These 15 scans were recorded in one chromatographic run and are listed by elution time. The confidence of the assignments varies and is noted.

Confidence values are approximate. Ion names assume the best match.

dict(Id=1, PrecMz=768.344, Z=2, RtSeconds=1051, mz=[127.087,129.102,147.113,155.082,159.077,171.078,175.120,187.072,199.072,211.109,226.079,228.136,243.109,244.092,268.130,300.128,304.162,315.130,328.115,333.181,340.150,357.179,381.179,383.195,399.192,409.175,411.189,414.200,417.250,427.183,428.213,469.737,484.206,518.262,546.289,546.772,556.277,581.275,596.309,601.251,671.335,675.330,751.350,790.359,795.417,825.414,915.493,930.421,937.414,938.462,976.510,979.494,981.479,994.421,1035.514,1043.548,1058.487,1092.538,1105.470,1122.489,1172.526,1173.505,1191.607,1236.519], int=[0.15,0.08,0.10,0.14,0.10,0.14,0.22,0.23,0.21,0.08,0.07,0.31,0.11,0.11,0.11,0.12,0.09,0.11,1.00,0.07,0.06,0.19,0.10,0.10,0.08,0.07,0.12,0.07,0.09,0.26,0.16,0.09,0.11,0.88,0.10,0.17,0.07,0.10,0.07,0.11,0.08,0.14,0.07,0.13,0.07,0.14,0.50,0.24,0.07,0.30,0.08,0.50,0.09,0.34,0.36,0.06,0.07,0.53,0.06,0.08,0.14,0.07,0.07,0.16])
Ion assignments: 175.120 -> y1 +R, 304.162 -> y2 +E, 417.250 -> y3 +L, 546.289 -> y4 +E, 675.330 -> y5 +E, 790.359 -> y6 +D, 994.421 -> y8 +GM(+15.99), 1122.489 -> y9 +Q, 1236.519 -> y10 +N, 187.072 -> b2 +DA, 414.200 -> b4 +IN, 930.421 -> y8-CH4SO, 1058.487 -> y9-CH4SO, 1105.470 -> y9-NH3, 1172.526 -> y10-CH4SO, 581.275 -> b6-H2O, 159.077 -> a2
Sequence: DAINQGM(+15.99)DEELER
Conf.: 99%
Modifications: oxidation on M7; Theoretical neutral mass: 1534.6570 Da; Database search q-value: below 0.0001; Taxon: Homo sapiens

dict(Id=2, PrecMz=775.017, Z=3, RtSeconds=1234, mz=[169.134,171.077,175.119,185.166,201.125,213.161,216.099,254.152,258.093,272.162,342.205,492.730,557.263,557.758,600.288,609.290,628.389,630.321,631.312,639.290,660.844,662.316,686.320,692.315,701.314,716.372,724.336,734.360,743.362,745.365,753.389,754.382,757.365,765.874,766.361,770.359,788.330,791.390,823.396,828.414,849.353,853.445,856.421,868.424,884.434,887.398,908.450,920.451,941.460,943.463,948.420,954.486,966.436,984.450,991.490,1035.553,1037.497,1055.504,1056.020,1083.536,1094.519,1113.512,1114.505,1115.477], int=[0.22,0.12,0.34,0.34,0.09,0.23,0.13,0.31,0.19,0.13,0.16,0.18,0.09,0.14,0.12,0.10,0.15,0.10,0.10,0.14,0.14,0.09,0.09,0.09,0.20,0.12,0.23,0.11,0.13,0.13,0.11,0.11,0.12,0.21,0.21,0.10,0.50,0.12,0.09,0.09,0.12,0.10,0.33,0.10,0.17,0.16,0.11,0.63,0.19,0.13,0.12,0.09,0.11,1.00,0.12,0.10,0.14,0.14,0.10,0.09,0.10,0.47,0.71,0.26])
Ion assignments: 175.119 -> y1 +R, 788.330 -> y6, 887.398 -> y7 +V, 984.450 -> y8 +P, 492.730 -> y8 2+, 823.396 -> y7-CH4SO, 920.451 -> y8-CH4SO, 966.436 -> y8-H2O, 948.420 -> b10-H2O
Sequence: DSFGSSQASVASSQPVSSEM(+15.99)YR
Conf.: 60%

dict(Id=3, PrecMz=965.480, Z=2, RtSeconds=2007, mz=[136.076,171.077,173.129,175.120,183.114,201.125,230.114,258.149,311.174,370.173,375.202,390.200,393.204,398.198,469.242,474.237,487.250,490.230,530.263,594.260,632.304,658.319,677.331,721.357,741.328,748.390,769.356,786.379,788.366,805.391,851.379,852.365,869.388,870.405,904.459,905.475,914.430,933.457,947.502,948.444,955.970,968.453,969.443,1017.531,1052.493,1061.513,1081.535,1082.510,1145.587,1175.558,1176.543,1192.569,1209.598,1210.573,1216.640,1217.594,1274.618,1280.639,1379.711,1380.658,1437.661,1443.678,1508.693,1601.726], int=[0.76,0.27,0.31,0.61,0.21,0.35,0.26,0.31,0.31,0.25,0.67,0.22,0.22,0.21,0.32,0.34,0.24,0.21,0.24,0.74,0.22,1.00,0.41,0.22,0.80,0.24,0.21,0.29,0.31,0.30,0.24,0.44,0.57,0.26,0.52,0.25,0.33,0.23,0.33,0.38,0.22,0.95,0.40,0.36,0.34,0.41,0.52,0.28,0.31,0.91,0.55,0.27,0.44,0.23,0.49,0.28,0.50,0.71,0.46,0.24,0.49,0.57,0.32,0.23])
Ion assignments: 390.200 -> y3 +NEK, 594.260 -> y5 +GM(+15.99), 741.328 -> y6 +F, 869.388 -> y7 +Q, 968.453 -> y8 +V, 1081.535 -> y9 +I, 1209.598 -> y10 +Q, 1280.639 -> y11 +A, 1443.678 -> y12 +Y, 201.125 -> b2 +VT, 487.250 -> b5 +QSA, 721.357 -> b7 +YA, 258.149 -> y2-H2O, 530.263 -> y5-CH4SO, 677.331 -> y6-CH4SO, 805.391 -> y7-CH4SO, 851.379 -> y7-H2O, 852.365 -> y7-NH3, 904.459 -> y8-CH4SO, 1192.569 -> y10-NH3, 1216.640 -> y11-CH4SO, 1379.711 -> y12-CH4SO, 183.114 -> b2-H2O, 311.174 -> b3-H2O, 398.198 -> b4-H2O, 469.242 -> b5-H2O, 632.304 -> b6-H2O, 173.129 -> a2, 136.076 -> immonium Y
Sequence: VTQSAYAQIVQFGM(+15.99)NEK
Conf.: 99%
Modifications: oxidation on M14; Theoretical neutral mass: 1928.9302 Da; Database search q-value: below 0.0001; Taxon: Homo sapiens
Likely co-fragmented peptide: SLGYAYVNFQQPADAER [z=2] - 175.120 -> y1, 375.202 -> y3, 490.230 -> y4, 658.319 -> y6, 786.379 -> y7, 1061.513 -> y9, 1274.618 -> y11

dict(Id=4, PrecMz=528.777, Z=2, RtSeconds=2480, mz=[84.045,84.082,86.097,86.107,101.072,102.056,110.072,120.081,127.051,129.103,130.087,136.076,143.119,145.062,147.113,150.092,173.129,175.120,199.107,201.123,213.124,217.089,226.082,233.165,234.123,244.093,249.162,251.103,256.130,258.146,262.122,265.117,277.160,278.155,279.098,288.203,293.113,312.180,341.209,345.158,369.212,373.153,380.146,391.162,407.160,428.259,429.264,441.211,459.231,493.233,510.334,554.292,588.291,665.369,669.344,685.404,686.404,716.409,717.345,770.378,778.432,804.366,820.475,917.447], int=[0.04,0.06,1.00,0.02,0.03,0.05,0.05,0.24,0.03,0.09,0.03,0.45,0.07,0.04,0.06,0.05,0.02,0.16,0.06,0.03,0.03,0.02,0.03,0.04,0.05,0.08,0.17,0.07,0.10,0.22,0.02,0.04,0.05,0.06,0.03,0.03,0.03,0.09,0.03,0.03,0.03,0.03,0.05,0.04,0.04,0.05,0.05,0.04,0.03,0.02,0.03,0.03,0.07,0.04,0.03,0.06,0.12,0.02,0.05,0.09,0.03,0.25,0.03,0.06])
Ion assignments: 175.120 -> y1 +R, 288.203 -> y2 +L, 665.369 -> y5 +YDV, 279.098 -> b2 +DY, 251.103 -> a2, 86.097 -> immonium L/I, 136.076 -> immonium Y
Sequence: DYLYDVLR
Conf.: 95%
Modifications: none; Theoretical neutral mass: 1055.5288 Da; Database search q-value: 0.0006; Taxon: Homo sapiens

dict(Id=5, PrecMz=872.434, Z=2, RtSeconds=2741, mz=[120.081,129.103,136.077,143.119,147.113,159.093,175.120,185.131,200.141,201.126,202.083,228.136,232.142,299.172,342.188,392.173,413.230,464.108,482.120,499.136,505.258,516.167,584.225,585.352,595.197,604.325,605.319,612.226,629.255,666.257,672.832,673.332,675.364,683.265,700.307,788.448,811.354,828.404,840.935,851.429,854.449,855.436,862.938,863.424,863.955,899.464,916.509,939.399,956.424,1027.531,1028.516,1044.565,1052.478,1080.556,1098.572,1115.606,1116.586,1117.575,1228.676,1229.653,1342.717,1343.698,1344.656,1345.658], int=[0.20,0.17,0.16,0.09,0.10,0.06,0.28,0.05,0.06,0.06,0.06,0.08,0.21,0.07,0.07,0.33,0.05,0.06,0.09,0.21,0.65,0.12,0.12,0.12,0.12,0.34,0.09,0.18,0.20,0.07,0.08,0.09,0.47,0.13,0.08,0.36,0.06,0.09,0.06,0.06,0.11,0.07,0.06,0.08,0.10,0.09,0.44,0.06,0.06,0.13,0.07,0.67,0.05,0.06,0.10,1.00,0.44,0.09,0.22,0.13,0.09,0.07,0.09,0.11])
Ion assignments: 175.120 -> y1 +R, 232.142 -> y2 +G, 392.173 -> y3 +C(+57.02), 505.258 -> y4 +L, 604.325 -> y5 +V, 675.364 -> y6 +A, 788.448 -> y7 +L, 916.509 -> y8 +Q, 1044.565 -> y9 +Q, 1115.606 -> y10 +A, 1228.676 -> y11 +L, 516.167 -> b5, 629.255 -> b6 +L, 1027.531 -> y9-NH3, 1098.572 -> y10-NH3, 612.226 -> b6-NH3, 683.265 -> b7-NH3, 1052.478 -> b10-NH3, 863.424 -> prec-H2O 2+, 185.131 -> int LA, 200.141 -> int NL-CO, 228.136 -> int NL, 299.172 -> int NLA
Sequence: DGDNNLAQQLAVLC(+57.02)GR
Conf.: 99%
Modifications: carbamidomethylation on C14; Theoretical neutral mass: 1742.8370 Da; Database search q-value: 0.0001; Taxon: Homo sapiens

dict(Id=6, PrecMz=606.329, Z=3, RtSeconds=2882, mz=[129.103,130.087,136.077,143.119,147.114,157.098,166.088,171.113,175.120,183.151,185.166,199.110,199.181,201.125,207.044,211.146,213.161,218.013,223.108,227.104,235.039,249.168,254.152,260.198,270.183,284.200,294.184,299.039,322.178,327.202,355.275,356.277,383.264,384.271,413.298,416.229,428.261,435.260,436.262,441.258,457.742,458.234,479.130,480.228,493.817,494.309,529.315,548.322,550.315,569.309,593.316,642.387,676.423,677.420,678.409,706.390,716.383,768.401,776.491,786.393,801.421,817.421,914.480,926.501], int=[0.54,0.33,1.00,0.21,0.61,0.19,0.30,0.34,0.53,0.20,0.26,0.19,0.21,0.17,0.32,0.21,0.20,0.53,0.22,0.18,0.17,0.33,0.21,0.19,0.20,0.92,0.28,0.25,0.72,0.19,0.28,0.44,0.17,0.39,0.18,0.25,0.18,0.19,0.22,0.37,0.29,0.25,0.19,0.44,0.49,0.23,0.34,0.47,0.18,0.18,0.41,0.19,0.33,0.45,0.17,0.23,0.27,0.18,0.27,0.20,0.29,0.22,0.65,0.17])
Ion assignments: 175.120 -> y1 +R, 480.228 -> y4 +SAM(+15.99), 593.316 -> y5 +L, 706.390 -> y6 +L, 786.393 -> b8, 416.229 -> y4-CH4SO, 529.315 -> y5-CH4SO, 768.401 -> b8-H2O
Sequence: GAVQDTLTPEVLLSAM(+15.99)R
Conf.: 90%
Modifications: oxidation on M16; Theoretical neutral mass: 1815.9400 Da; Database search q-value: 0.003; Taxon: Homo sapiens

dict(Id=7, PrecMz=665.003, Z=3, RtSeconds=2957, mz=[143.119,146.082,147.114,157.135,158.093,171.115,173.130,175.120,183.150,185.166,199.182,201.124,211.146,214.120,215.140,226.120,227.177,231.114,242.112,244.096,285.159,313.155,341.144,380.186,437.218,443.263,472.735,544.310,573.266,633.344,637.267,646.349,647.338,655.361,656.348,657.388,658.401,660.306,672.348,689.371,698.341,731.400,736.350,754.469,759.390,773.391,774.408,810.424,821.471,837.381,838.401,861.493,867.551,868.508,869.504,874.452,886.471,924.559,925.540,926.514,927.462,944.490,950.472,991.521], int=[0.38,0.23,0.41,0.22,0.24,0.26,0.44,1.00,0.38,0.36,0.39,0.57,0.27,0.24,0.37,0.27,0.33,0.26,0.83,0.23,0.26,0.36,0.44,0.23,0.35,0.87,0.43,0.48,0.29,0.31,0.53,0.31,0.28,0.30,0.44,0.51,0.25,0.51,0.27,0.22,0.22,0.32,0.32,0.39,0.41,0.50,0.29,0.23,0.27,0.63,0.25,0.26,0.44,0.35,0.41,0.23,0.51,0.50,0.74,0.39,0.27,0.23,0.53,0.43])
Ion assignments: 175.120 -> y1 +R, 637.267 -> y5, 837.381 -> y7 +TV, 950.472 -> y8 +L, 660.306 -> b6, 158.093 -> y1-NH3, 573.266 -> y5-CH4SO, 886.471 -> y8-CH4SO
Sequence: QM(+15.99)AEIAVNAVLTVADM(+15.99)ER
Conf.: 90%
Modifications: oxidation on M2 and oxidation on M16; Theoretical neutral mass: 1991.9656 Da; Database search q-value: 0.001; Taxon: Homo sapiens

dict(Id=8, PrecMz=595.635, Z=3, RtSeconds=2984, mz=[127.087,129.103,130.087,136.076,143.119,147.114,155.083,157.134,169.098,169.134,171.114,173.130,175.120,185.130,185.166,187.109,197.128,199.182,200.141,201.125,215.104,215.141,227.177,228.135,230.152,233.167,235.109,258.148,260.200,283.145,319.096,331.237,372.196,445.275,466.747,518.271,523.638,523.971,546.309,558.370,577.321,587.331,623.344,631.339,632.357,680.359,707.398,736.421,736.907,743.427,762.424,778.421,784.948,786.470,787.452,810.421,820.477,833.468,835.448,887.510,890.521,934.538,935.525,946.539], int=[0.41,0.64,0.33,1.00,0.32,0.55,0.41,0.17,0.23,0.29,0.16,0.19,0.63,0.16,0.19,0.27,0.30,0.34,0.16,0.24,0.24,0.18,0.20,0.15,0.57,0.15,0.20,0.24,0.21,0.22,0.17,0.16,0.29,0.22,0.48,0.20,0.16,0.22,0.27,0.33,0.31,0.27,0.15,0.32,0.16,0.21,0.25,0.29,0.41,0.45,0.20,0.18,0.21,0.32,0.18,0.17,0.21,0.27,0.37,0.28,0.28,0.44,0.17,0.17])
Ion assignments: 147.114 -> y1 +K, 260.200 -> y2 +L, 331.237 -> y3 +A, 445.275 -> y4 +N, 558.370 -> y5 +L, 786.470 -> y7 +DL, 887.510 -> y8 +T, 215.104 -> b2 +VD, 129.103 -> y1-H2O, 130.087 -> y1-NH3, 187.109 -> a2
Sequence: VDFNTM(+15.99)SSTDLLNALK
Conf.: 99%
Modifications: oxidation on M6; Theoretical neutral mass: 1783.8662 Da; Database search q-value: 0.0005

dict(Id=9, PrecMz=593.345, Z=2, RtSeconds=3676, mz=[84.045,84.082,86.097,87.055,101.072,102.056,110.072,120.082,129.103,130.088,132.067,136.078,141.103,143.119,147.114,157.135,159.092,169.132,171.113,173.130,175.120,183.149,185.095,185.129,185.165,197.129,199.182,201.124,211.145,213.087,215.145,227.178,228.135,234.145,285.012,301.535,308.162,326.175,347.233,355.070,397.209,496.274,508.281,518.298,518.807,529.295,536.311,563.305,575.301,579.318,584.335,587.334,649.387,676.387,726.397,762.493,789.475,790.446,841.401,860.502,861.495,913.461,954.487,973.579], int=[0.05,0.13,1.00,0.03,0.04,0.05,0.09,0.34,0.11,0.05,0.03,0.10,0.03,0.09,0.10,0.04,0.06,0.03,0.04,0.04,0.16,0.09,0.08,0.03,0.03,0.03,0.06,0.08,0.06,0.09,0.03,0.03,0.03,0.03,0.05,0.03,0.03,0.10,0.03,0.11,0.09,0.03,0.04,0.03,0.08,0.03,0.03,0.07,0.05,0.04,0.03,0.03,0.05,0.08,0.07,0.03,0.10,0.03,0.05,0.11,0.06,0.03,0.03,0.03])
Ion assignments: 147.114 -> y1 +K, 234.145 -> y2 +S, 347.233 -> y3 +I, 563.305 -> y5 +SE, 676.387 -> y6 +L, 789.475 -> y7 +I, 860.502 -> y8 +A, 973.579 -> y9 +L, 213.087 -> b2 +DP, 326.175 -> b3 +L, 397.209 -> b4 +A, 129.103 -> y1-H2O, 130.088 -> y1-NH3, 308.162 -> b3-H2O, 185.095 -> a2, 584.335 -> prec-H2O 2+, 157.135 -> int LA-CO, 173.130 -> int LS-CO, 183.149 -> int PL-CO, 185.129 -> int LA, 199.182 -> int IL-CO, 201.124 -> int LS, 211.145 -> int PL, 227.178 -> int IL, 84.045 -> immonium E-H2O, 84.082 -> immonium K-NH3, 86.097 -> immonium L/I, 102.056 -> immonium E
Sequence: DPLAILSEISK
Conf.: 99%
Modifications: none; Theoretical neutral mass: 1184.6653 Da; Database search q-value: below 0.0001; Taxon: Homo sapiens

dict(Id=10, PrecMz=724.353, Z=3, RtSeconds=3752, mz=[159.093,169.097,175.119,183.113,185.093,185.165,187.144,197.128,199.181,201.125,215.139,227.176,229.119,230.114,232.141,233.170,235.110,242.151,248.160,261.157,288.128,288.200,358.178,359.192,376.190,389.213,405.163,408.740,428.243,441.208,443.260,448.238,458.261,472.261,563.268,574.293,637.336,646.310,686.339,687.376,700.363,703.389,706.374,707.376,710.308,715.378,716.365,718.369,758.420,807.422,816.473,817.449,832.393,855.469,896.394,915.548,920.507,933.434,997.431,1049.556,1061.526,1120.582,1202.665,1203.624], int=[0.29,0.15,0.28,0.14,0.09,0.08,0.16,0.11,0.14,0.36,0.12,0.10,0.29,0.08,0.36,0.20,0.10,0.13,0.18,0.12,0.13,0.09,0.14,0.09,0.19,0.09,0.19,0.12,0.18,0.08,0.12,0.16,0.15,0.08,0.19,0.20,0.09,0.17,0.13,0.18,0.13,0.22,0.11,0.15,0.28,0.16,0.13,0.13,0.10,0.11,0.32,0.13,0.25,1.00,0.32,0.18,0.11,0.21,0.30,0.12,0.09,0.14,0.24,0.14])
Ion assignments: 248.160 -> y2 +TK, 448.238 -> y4 +AE, 563.268 -> y5 +D, 710.308 -> y6 +M(+15.99), 896.394 -> y7 +W, 997.431 -> y8 +T, 229.119 -> b2 +EV, 376.190 -> b3 +F, 718.369 -> b6 +IQT, 1061.526 -> b9 +LDD, 359.192 -> y3-H2O, 646.310 -> y6-CH4SO, 933.434 -> y8-CH4SO, 358.178 -> b3-H2O, 700.363 -> b6-H2O, 201.125 -> a2, 159.093 -> immonium W
Sequence: EVFIQTLDDLTWM(+15.99)DAETK
Conf.: 99%
Modifications: oxidation on M13; Theoretical neutral mass: 2170.0140 Da; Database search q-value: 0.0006; Taxon: Homo sapiens

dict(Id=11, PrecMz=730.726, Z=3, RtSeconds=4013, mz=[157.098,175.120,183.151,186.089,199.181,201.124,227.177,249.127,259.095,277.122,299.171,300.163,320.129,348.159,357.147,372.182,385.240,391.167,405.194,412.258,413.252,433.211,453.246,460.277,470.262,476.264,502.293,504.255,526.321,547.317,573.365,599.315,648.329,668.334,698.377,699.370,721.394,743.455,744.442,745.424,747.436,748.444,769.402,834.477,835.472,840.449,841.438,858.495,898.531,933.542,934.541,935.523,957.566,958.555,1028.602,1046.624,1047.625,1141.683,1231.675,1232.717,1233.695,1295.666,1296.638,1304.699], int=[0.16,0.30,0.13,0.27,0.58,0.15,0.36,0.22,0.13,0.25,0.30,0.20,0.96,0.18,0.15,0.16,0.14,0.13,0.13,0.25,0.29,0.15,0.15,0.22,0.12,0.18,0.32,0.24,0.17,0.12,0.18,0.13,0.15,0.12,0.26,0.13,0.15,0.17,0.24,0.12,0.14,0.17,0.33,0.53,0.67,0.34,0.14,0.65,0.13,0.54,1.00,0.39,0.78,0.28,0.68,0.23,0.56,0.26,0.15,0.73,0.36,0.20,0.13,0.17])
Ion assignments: 175.120 -> y1 +R, 698.377 -> y5, 769.402 -> y6 +A, 840.449 -> y7 +A, 470.262 -> y8 2+ +V, 1295.666 -> y12, 648.329 -> y12 2+, 259.095 -> b2 +EE, 372.182 -> b3 +L, 453.246 -> b4-H2O
Sequence: EELVITPLPSGDVAATFQFR
Conf.: 90%
Modifications: none; Theoretical neutral mass: 2189.1368 Da; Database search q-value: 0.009; Taxon: Homo sapiens
Likely co-fragmented peptide: LIGQIVSSITASLR [z=2] - 227.177 -> b2, 412.258 -> b4, 834.477 -> y8, 933.542 -> y9, 1046.624 -> y10

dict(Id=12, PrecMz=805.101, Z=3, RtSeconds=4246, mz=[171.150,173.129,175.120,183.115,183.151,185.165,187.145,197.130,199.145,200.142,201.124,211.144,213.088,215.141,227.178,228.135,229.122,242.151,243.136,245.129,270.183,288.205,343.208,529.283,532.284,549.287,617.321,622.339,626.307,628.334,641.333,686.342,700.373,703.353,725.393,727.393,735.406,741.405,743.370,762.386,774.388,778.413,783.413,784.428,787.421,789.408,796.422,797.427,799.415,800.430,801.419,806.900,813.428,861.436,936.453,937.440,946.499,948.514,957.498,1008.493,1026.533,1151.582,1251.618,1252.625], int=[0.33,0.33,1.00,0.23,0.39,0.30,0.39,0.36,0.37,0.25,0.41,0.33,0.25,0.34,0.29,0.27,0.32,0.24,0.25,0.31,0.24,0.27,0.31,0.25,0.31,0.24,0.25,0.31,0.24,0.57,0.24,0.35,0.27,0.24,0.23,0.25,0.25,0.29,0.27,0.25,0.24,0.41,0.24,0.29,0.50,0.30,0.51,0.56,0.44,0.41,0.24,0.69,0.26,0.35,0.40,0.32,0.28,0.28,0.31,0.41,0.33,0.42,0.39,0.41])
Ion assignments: 175.120 -> y1 +R, 288.205 -> y2 +L, 549.287 -> y5 +GM(+15.99)G, 686.342 -> y6 +H, 799.415 -> y7 +L, 1026.533 -> y9 +NI, 813.428 -> y16 2+, 199.145 -> b2 +VV, 270.183 -> b3 +A, 622.339 -> y6-CH4SO, 171.150 -> a2
Sequence: VVAFGQWAGVAGMINILHGM(+15.99)GLR
Conf.: 90%
Modifications: oxidation on M20; Theoretical neutral mass: 2412.2559 Da; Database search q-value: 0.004; Taxon: Homo sapiens

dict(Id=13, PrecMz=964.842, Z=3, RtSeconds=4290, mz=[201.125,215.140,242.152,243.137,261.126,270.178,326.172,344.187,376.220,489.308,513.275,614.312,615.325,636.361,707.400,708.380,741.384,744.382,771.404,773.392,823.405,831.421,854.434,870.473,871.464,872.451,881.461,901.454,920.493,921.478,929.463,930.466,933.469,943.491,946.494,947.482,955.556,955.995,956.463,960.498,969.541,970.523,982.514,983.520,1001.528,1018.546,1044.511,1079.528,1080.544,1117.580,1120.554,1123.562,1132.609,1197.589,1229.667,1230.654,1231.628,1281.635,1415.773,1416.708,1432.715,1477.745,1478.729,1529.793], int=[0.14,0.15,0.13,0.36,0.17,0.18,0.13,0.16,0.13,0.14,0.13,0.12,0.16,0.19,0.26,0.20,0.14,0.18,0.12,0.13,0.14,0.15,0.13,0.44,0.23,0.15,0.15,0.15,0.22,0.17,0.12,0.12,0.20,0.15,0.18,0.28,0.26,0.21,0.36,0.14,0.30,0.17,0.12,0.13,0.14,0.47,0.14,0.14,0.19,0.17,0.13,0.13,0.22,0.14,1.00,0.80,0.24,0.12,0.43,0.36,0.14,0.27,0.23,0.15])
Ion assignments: 376.220 -> y3 +QTK, 489.308 -> y4 +L, 636.361 -> y5 +F, 707.400 -> y6 +A, 870.473 -> y7 +Y, 969.541 -> y8 +V, 1132.609 -> y9 +Y, 1229.667 -> y10 +P, 615.325 -> y10 2+, 708.380 -> y11 2+ +W, 1123.562 -> y19 2+, 270.178 -> b3 +GVL, 1477.745 -> b14, 773.392 -> b8-H2O, 823.405 -> b15-H2O 2+, 1120.554 -> b20-NH3 2+
Sequence: GVLETFSGTETNKIWPYVYAFLQTK
Conf.: 90%
Modifications: none; Theoretical neutral mass: 2891.4745 Da; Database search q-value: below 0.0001; Taxon: Homo sapiens

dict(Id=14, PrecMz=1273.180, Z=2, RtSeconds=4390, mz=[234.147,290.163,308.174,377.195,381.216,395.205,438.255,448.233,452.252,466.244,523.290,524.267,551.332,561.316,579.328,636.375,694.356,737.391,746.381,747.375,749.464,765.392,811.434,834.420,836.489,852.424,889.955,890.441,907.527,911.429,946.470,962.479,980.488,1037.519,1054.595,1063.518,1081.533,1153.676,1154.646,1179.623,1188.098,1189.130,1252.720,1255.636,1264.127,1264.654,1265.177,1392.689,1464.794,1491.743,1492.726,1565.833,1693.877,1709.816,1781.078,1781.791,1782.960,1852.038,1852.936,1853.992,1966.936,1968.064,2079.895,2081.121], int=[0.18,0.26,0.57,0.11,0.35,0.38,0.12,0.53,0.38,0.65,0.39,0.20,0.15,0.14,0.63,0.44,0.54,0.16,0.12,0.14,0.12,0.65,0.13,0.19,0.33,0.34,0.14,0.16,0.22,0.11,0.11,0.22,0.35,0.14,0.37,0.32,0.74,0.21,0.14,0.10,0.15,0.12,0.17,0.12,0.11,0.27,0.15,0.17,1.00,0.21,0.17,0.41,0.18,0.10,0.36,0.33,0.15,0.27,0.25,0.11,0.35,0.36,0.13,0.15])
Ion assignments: 234.147 -> y2 +SK, 381.216 -> y3 +F, 452.252 -> y4 +A, 523.290 -> y5 +A, 636.375 -> y6 +L, 749.464 -> y7 +I, 836.489 -> y8 +S, 907.527 -> y9 +A, 1054.595 -> y10 +F, 1153.676 -> y11 +V, 1252.720 -> y12 +V, 1464.794 -> y14 +PD, 1565.833 -> y15 +T, 1188.098 -> y23 2+, 308.174 -> b3 +GIH, 395.205 -> b4 +S, 466.244 -> b5 +A, 579.328 -> b6 +I, 694.356 -> b7 +D, 765.392 -> b8 +A, 852.424 -> b9 +S, 980.488 -> b10 +Q, 1081.533 -> b11 +T, 1392.689 -> b14 +PDV, 1491.743 -> b15 +V, 746.381 -> b15 2+, 1179.623 -> y23-NH3 2+, 290.163 -> b3-H2O, 377.195 -> b4-H2O, 448.233 -> b5-H2O, 561.316 -> b6-H2O, 747.375 -> b8-H2O, 834.420 -> b9-H2O, 962.479 -> b10-H2O, 1063.518 -> b11-H2O, 889.955 -> b18-H2O 2+, 890.441 -> b18-NH3 2+, 946.470 -> b19-H2O 2+, 551.332 -> a6, 1264.654 -> prec-NH3 2+
Sequence: GIHSAIDASQTPDVVFASILAAFSK
Conf.: 99%
Modifications: none; Theoretical neutral mass: 2544.3224 Da; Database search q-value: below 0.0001; Taxon: Homo sapiens

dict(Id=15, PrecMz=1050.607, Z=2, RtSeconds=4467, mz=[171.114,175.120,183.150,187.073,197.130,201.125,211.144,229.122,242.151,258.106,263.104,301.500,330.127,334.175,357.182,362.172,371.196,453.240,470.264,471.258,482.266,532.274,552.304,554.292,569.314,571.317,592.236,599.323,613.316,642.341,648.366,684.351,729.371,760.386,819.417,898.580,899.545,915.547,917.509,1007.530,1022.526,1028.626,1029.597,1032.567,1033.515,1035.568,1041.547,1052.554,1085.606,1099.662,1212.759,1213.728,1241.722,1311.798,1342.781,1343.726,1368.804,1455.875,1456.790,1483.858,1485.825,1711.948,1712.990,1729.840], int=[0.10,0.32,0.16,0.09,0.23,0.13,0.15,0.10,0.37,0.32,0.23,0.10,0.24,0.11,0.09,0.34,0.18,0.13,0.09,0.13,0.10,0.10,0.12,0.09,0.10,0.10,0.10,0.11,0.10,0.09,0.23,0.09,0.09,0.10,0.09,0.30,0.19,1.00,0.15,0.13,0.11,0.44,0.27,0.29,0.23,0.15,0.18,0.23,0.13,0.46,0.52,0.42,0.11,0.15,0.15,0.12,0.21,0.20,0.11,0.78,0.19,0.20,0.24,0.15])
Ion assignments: 175.120 -> y1 +R, 915.547 -> y9, 1028.626 -> y10 +L, 1099.662 -> y11 +A, 1212.759 -> y12 +L, 1311.798 -> y13 +V, 1483.858 -> y15 +DG, 1711.948 -> y17 +DL, 242.151 -> b3 +AAV, 599.323 -> b6-H2O, 362.172 -> int VFD
Sequence: AAVFDLDGVLALPAVFGVLGR
Conf.: 90%
Modifications: none; Theoretical neutral mass: 2099.1779 Da; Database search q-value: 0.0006; Taxon: Homo sapiens

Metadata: Species: Homo sapiens. Experimental condition: material: kidney biopsy, formalin-fixed paraffin-embedded; clinical group: focal segmental glomerulosclerosis (children). Cleaved with trypsin. Measured on Q Exactive HF (HCD).